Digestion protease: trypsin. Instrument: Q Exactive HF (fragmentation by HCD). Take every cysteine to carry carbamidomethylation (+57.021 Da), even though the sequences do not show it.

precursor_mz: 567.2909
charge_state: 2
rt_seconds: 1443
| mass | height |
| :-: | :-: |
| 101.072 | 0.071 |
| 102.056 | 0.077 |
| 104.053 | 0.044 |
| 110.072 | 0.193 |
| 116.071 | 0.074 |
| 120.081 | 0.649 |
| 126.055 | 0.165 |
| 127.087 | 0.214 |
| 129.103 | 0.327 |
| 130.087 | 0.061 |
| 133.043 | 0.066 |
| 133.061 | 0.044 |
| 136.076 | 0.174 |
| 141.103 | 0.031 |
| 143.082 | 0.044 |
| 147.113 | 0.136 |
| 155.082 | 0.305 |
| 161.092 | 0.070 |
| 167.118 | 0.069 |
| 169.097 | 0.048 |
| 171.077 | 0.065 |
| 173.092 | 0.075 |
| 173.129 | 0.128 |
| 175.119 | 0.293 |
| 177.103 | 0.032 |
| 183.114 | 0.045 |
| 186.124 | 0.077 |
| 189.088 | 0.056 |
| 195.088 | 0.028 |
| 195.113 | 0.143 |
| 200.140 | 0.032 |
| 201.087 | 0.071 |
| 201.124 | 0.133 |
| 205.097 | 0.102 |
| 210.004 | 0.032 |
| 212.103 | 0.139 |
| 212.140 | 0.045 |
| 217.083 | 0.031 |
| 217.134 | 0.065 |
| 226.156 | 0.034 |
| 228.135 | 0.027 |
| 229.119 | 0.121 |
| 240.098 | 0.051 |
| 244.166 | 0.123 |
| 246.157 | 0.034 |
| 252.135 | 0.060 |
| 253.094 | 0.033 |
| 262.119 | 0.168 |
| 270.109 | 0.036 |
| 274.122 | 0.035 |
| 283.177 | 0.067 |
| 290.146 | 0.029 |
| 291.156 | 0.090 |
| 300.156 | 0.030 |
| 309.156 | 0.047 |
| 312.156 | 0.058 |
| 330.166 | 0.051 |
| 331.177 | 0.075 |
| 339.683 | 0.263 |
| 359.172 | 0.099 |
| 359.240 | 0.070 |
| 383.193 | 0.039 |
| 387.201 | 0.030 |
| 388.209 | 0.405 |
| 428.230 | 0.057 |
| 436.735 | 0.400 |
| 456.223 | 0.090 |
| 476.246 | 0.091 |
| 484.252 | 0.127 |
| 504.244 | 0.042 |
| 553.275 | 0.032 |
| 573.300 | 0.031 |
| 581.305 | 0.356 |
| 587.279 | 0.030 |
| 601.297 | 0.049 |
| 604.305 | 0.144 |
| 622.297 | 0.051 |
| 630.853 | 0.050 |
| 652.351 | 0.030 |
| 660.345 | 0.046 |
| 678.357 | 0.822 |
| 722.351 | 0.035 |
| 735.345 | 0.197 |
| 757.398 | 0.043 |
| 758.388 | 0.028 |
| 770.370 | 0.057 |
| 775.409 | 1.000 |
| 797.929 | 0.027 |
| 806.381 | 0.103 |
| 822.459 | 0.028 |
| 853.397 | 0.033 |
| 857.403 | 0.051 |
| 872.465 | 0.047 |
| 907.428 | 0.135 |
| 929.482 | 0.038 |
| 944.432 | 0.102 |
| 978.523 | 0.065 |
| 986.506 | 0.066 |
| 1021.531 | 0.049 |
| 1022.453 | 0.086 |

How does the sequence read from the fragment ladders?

The neutral mass is 1132.567 Da for the 2+ precursor at m/z 567.2909.

y ladder as read from the C-terminus, with water plus a proton (19.018) as the base:
y1 175.119: +156.101 = R
y2 290.146: +115.027 = D
y3 387.201: +97.055 = P
y4 484.252: +97.051 = P
y5 581.305: +97.053 = P
y6 678.357: +97.052 = P
y7 775.409: +97.052 = P
y8 872.465: +97.056 = P
y9 929.482: +57.017 = G
y10 986.506: +57.024 = G
Going from the last y ion to the whole peptide (MH+): 147.07 = F

Here is the b series, read from the N-terminus and starting from a proton (1.007):
b2 205.097: +204.090 = a gap, perhaps F + G
b3 262.119: +57.022 = G
b4 359.172: +97.053 = P
b5 456.223: +97.051 = P
b6 553.275: +97.052 = P

The peptide in the match is FGGPPPPPPDR, at 1132.567 Da by calculation.

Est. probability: 99%
Fragment assignments: 175.12 -> y1 +R, 290.15 -> y2 +D, 387.20 -> y3 +P, 484.25 -> y4 +P, 581.31 -> y5 +P, 291.16 -> y5(2+), 678.36 -> y6 +P, 339.68 -> y6(2+), 775.41 -> y7 +P, 388.21 -> y7(2+), 872.47 -> y8 +P, 436.74 -> y8(2+), 929.48 -> y9 +G, 986.51 -> y10 +G, 205.10 -> b2 +FG, 262.12 -> b3 +G, 359.17 -> b4 +P, 456.22 -> b5 +P, 553.28 -> b6 +P, 660.35 -> y6-H2O, 757.40 -> y7-H2O, 758.39 -> y7-NH3, 177.10 -> a2, 331.18 -> a4, 428.23 -> a5, 127.09 -> int GP-CO, 155.08 -> int GP, 167.12 -> int PP-CO, 195.11 -> int PP, 212.10 -> int GGP, 252.14 -> int GPP, 309.16 -> int GGPP, 504.24 -> int PPPPD, 601.30 -> int PPPPPD, 120.08 -> imm F